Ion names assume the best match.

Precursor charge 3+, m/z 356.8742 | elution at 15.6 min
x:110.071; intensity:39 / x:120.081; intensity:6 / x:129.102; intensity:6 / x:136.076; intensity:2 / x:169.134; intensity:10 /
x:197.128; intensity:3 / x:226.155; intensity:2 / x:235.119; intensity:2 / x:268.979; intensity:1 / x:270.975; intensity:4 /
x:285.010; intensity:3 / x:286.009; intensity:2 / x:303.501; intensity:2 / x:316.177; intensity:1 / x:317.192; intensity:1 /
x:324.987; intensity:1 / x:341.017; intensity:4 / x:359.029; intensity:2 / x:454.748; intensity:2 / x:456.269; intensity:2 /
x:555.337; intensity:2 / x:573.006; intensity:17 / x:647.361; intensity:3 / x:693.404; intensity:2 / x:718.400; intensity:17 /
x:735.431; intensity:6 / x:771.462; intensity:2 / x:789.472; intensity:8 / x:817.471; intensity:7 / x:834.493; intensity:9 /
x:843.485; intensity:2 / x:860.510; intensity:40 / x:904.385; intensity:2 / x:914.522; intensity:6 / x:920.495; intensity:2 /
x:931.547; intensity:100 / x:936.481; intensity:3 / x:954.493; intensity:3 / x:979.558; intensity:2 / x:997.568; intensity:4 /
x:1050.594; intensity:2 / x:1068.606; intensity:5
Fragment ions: 317.192 (y3 +RAA) | 735.431 (y6 +YVR) | 834.493 (y7 +V) | 931.547 (y8 +P) | 235.119 (b2 +HP) | 979.558 (b8) | 456.269 (y4-NH3) | 555.337 (y5-NH3) | 718.400 (y6-NH3) | 817.471 (y7-NH3) | 914.522 (y8-NH3) | 316.177 (b3-H2O) | 1068.606 (p) | 169.134 (internal-PV-CO) | 197.128 (internal-PV) | 771.462 (internal-PVYVRR) | 110.071 (imm H) | 136.076 (imm Y)
Proposed peptide: HPVYVRRAA (99%)
Modifications: none | Elemental formula: C48H77N17O11 | Monoisotopic mass: 1067.5988 Da | Share of listed intensity explained: 64% | Backbone bonds with an ion: 5 of 8 | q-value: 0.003 | Source protein: Parafibromin (CDC73, Q6P1J9) | Stretches of unproven order: Y4-R6, R7-A8

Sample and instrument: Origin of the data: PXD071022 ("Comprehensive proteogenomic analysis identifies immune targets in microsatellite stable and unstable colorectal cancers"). The sample material stems from Homo sapiens. Frozen tumour tissue was homogenised and lysed in CHAPS. MHC I complexes were immunoprecipitated with W6/32, eluted with acid and peptides desalted on C18 stage tips. Runs used a nanoLC Aurora 25 cm C18 column with a 106 min gradient on an Orbitrap Ascend in DDA mode. Protease: none. The data come from Orbitrap Ascend.